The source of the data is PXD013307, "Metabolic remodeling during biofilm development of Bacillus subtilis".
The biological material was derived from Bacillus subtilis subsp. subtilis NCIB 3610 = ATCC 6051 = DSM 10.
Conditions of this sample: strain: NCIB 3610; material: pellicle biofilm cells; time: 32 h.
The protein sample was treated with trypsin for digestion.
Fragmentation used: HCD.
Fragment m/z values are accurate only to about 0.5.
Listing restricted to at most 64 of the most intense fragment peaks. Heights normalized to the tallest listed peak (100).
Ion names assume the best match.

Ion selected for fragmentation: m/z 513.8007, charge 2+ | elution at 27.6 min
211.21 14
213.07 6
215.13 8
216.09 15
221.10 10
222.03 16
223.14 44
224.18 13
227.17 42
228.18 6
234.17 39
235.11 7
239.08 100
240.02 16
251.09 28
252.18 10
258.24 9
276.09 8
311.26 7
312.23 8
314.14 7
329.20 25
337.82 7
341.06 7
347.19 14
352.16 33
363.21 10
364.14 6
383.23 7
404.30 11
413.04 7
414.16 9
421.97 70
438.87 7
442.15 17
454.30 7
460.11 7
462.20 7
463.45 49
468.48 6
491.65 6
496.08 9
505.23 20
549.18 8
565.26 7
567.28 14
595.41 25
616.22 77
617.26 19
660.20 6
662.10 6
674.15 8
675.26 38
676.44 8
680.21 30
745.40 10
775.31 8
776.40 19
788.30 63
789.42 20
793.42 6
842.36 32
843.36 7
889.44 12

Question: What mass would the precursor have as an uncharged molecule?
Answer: From (m/z − 1.00728) × 2 we get 1025.587 Da.

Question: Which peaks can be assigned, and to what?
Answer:
mz,ion
234.17,y2 +SK
347.19,y3 +L
675.26,y6 +TNI
788.30,y7 +I
463.45,y8^2 +H
239.08,b2 +TH
352.16,b3 +I
227.17,b4^2 +T
567.28,b5 +N
680.21,b6 +I
793.42,b7 +L
216.09,y2-18
221.10,b2-18
549.18,b5-18
775.31,b7-18
776.40,b7-17
211.21,a2
329.20,y3-18 or y6-18^2
676.44,y6 13C
789.42,y7 13C

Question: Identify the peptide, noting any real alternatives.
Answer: THITNILSK - high

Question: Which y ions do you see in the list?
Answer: y2, y3, y6, y7 and y8.